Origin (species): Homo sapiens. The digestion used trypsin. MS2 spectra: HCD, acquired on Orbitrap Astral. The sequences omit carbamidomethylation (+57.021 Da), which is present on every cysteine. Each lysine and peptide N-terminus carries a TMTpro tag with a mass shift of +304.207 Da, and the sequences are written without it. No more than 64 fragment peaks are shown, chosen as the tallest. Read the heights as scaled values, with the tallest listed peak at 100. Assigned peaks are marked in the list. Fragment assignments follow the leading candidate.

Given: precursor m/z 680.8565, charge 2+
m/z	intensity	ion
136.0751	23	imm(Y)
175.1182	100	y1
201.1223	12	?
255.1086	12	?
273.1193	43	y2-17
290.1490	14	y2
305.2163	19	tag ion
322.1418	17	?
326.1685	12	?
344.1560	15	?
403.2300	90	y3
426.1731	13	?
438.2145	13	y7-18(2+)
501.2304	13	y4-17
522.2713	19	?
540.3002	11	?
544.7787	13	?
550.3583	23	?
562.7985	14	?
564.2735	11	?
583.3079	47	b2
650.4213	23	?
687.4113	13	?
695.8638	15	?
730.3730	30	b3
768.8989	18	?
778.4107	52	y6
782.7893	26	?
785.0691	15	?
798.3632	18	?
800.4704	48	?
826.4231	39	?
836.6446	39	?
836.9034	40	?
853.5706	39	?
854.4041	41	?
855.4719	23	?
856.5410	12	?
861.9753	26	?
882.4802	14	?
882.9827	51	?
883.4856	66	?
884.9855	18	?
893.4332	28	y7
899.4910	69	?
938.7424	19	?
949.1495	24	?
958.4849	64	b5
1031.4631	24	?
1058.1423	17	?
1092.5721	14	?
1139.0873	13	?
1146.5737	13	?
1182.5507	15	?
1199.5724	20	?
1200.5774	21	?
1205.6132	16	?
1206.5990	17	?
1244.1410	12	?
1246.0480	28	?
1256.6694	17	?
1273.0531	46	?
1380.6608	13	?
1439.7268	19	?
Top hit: YDFIDLDR
P(correct): 0.99
Modified residues: only the fixed ones
Bond coverage: 6 of 7
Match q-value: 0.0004
Protein: Dipeptidyl peptidase 8 (DPP8, Q6V1X1)
Protein's organism: Homo sapiens
Residues the ladder does not order: I4-D5